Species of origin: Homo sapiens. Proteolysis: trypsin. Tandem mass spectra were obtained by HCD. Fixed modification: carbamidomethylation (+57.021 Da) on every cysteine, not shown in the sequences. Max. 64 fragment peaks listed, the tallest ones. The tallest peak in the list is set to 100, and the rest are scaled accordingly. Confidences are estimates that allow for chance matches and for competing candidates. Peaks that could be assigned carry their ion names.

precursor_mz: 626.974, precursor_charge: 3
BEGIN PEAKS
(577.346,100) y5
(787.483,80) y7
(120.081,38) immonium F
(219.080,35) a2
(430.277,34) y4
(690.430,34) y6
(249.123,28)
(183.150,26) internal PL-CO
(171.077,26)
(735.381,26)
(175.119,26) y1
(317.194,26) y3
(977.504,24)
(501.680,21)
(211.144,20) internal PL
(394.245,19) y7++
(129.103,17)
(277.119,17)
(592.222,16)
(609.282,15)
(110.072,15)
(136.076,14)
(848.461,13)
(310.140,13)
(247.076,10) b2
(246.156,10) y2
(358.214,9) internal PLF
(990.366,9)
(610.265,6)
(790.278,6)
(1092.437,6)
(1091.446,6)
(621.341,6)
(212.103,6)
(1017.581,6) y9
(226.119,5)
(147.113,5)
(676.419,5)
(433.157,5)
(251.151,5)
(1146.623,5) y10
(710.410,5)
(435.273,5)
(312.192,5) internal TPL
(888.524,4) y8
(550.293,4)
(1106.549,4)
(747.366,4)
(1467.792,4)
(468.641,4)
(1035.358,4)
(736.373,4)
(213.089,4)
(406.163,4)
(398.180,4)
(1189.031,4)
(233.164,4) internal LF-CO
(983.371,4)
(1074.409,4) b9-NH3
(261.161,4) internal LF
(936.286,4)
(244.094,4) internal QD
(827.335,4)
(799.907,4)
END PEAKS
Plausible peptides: {"DMQDNKEETPLFLAAR with an M+1 precursor": "good"}
Molecular formula: C80H128N22O28S; Bonds covered: 11 of 15; Residues whose order the peaks leave open: D1-M2, Q3-K6